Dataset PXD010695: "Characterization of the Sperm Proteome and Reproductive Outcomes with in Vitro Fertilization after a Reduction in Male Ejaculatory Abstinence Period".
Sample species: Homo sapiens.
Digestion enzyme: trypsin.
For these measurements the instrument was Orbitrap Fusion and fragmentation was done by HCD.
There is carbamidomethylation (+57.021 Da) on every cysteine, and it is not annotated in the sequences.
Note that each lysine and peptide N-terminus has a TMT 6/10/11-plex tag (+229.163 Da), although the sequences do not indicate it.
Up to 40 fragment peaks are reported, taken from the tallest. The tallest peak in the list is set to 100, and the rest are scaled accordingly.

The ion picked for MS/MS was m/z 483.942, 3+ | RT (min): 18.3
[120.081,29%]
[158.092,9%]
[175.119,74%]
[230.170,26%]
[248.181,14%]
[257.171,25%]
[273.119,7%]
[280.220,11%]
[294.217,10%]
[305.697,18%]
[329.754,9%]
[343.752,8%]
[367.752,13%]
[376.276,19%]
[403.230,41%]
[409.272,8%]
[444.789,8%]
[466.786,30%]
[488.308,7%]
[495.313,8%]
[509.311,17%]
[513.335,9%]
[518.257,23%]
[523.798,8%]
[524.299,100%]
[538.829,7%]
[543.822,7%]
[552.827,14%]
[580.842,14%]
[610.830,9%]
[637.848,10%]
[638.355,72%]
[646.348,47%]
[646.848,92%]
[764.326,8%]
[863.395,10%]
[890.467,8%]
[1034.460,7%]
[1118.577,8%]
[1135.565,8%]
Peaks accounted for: y1-NH3 158.092 | y1 175.119 | cleaved tag 230.170 | y2-NH3 273.119 | b1^2 294.217 | b2^2 343.752 | y3 403.230 | b3^2 409.272 | b4^2 466.786 | y4 518.257 | b5^2 524.299 | b6^2 580.842 | b7^2 638.355 | y6 764.326 | y7 863.395
Match: KVMDDLDR [secure]
Elemental formula: C56[13C]8H110N14[15N]2O19S
Monoisotopic mass: 1448.8063 Da
Intensity explained: 51%
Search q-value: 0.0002
Protein: Alanine--tRNA ligase, cytoplasmic (AARS1, P49588)
Protein's organism: Homo sapiens
Precursor neutral mass: 1448.804 Da
Stretches of unproven order: none